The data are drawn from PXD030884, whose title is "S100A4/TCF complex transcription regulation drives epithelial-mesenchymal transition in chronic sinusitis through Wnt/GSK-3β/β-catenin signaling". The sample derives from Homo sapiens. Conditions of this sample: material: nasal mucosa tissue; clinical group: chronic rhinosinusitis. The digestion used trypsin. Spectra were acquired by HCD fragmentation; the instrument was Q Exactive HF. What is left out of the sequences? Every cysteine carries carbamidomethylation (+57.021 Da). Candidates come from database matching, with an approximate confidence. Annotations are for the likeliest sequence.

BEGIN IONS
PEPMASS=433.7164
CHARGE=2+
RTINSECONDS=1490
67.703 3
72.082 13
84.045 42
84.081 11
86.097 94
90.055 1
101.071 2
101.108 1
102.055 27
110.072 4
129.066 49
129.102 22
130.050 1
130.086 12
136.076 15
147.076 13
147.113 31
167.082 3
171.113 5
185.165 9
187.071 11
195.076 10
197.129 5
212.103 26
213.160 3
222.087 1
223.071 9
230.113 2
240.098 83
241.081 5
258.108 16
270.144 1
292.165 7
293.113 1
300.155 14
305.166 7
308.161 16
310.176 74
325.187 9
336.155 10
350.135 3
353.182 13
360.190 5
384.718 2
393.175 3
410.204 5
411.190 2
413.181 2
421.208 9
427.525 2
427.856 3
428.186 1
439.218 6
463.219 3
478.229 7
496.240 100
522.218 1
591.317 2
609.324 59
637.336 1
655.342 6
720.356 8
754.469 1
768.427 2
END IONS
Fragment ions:
- y1 +K, 147.113
- y2 +Y, 310.176
- y3 +E, 439.218
- y4 +G, 496.240
- y5 +L, 609.324
- y5 2+, 305.166
- b2 +EQ, 258.108
- y1-H2O, 129.102
- y1-NH3, 130.086
- y2-H2O, 292.165
- y3-H2O, 421.208
- y4-H2O, 478.229
- y5-H2O, 591.317
- y6-NH3, 720.356
- y6-H2O 2+, 360.190
- b2-H2O, 240.098
- b2-NH3, 241.081
- b3-H2O, 353.182
- b4-H2O, 410.204
- b4-NH3, 411.190
- a1, 102.055
- a2, 230.113
- int. LG, 171.113
- int. GE, 187.071
- int. EY, 293.113
- int. LGE, 300.155
- int. GEY, 350.135
- int. LGEY, 463.219
- imm. E-H2O, 84.045
- imm. K-NH3, 84.081
- imm. L/I, 86.097
- imm. Q, 101.071
- imm. K, 101.108
- imm. Y, 136.076
Likeliest peptide: EQLGEYK (secure, 99%)
PTMs: none
Molecular formula: C38H59N9O14
Intensity explained: 77%
Bond coverage: 5 of 6
Precursor neutral mass: 865.418 Da
Residues the ladder does not order: E1-Q2